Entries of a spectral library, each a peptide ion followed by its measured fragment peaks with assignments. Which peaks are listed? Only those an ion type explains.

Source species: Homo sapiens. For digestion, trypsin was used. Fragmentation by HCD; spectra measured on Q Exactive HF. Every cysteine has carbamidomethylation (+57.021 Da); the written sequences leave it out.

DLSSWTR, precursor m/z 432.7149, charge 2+
* [159.092, 6.7] immonium W
* [175.119, 24.5] y1
* [201.124, 100.0] a2
* [229.119, 18.1] b2
* [462.250, 7.5] y3
* [549.279, 13.4] y4
* [636.312, 77.2] y5
P(correct): 95%

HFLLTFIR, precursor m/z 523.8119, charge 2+
* [110.072, 100.0] immonium H
* [120.081, 26.1] immonium F
* [175.119, 21.9] y1
* [199.181, 4.9] int. LL-CO
* [227.176, 3.5] int. LL
* [233.164, 3.9] int. FL-CO
* [257.140, 45.8] a2
* [261.160, 3.4] int. FL
* [271.178, 4.1] y2-NH3
* [285.135, 41.9] b2
* [398.220, 5.2] b3
* [418.246, 3.1] y3-NH3
* [514.804, 3.4] precursor-H2O(2+)
* [536.319, 8.7] y4
* [649.405, 20.8] y5
* [762.488, 69.2] y6
* [909.557, 61.3] y7
P(correct): 99%

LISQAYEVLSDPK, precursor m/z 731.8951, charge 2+
* [101.072, 14.9] immonium Q
* [102.055, 10.4] immonium E
* [129.103, 27.5] y1-H2O
* [136.076, 13.2] immonium Y
* [147.113, 12.8] y1
* [199.181, 100.0] a2
* [201.124, 8.3] int. IS
* [216.098, 31.2] int. SQ
* [226.156, 7.1] y2-H2O
* [227.176, 32.0] b2
* [244.166, 75.1] y2
* [287.135, 20.4] int. SQA
* [293.114, 6.6] int. YE
* [314.206, 7.3] b3
* [359.194, 6.5] y3
* [400.220, 6.6] int. ISQA
* [446.224, 13.3] y4
* [559.309, 17.3] y5
* [658.380, 12.3] y6
* [787.420, 15.4] y7
* [950.482, 37.5] y8
* [1021.520, 40.6] y9
* [1236.611, 52.6] y11
P(correct): 99%